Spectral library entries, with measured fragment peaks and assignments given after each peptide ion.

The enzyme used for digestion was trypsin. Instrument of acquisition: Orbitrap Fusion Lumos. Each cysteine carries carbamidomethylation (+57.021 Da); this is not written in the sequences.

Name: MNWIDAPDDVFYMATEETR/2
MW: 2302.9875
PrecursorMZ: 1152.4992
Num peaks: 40
104.05 168 imm M
159.09 739 imm W
175.12 151 y1
201.07 101
213.09 83 internal PD
229.06 116 b2-NH3
246.09 959 b2
272.18 205
273.13 155 internal NW-CO
276.17 306 y2
301.13 162 internal NW
315.11 77
328.11 238 internal PDD
342.13 83
387.15 75
398.17 99
399.19 94
405.21 134 y3
413.16 130
415.14 100 b3-NH3
415.20 127 internal WID
427.18 148 internal PDDV
432.17 561 b3
500.23 104
528.23 87 b4-NH3
574.25 79 internal PDDVF
618.23 82
635.30 156 y5
706.34 235 y6
837.37 235 y7
1000.44 265 y8
1147.51 370 y9
1246.57 542 y10
1361.60 405 y11
1573.68 999 y13
1575.67 178
1644.72 385 y14
1759.76 101 y15
1760.74 191
1761.72 74
Conf.: 0.99

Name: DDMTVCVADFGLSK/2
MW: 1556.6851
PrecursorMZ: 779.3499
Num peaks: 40
104.05 409 imm M
120.08 73 imm F
130.07 69
173.13 91 internal TV-CO
185.05 65
201.12 84 internal TV
203.07 89 a2
205.10 55 internal MT-CO
215.08 200 internal MT-H2O
231.06 285 b2
232.11 124 internal VC-CO
233.09 83 internal MT
234.14 253 y2
244.09 106
260.11 161 internal VC
320.12 56 internal DFG
330.11 58
331.15 62 internal CVA
347.23 97 y3
357.18 152
362.10 207 b3
404.25 308 y4
427.13 119
445.14 703 b4-H2O
446.16 95
463.15 284 b4
516.21 69
544.21 128 b5-H2O
551.32 515 y5
650.26 67
666.35 257 y6
737.38 488 y7
749.37 95
763.34 77
836.45 317 y8
979.46 108 y9-NH3
996.48 999 y9
1087.59 156
1095.55 368 y10
1196.59 186 y11
Conf.: 0.99

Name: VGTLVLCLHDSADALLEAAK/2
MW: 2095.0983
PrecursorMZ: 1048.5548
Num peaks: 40
129.10 211 a2
147.11 144 y1
155.12 150
203.12 251
216.10 115
218.15 123 y2
231.12 144
240.13 101 b3-H2O
254.15 109
258.14 197 b3
289.19 168 y3
343.23 134 a4
353.22 172 b4-H2O
371.23 247 b4
418.23 124 y4
470.30 84 b5
489.27 98
542.22 91
691.34 86 b13(2+)
710.31 111
715.43 131 y7
754.30 102
823.39 121
867.38 106
983.43 185
988.53 146 y10
1014.60 426
1096.50 90
1103.56 167 y11
1113.46 116
1199.64 123
1240.61 297 y12
1327.73 999
1353.69 139 y13
1452.71 322 b14
1455.83 178
1513.72 152 y14
1602.88 93
1603.90 186
2096.09 196 parent
Conf.: 0.99